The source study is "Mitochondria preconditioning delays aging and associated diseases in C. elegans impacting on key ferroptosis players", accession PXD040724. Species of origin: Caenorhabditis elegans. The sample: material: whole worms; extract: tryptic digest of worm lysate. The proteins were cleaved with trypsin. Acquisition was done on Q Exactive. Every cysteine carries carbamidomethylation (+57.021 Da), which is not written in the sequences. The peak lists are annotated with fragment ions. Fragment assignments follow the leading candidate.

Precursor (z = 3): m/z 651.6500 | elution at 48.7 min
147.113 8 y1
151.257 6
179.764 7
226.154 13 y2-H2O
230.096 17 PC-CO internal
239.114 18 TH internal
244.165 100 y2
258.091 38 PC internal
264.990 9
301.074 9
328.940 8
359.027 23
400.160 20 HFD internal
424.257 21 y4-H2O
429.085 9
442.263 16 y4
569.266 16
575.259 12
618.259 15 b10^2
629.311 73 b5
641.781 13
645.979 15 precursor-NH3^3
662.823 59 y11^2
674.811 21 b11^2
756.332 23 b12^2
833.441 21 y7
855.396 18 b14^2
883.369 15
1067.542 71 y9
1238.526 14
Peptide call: KTHFDPCPHDLYPTPK - 99%
Molecular formula: C89H129N23O25S; Bonds covered: 8 of 15; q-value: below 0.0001; From protein: Cathepsin B-like cysteine proteinase 6 (cpr-6, P43510); Residues: 217-232; Organism: Caenorhabditis elegans; Residues the ladder does not order: K1-D5, P6-C7, P8-H9, P13-T14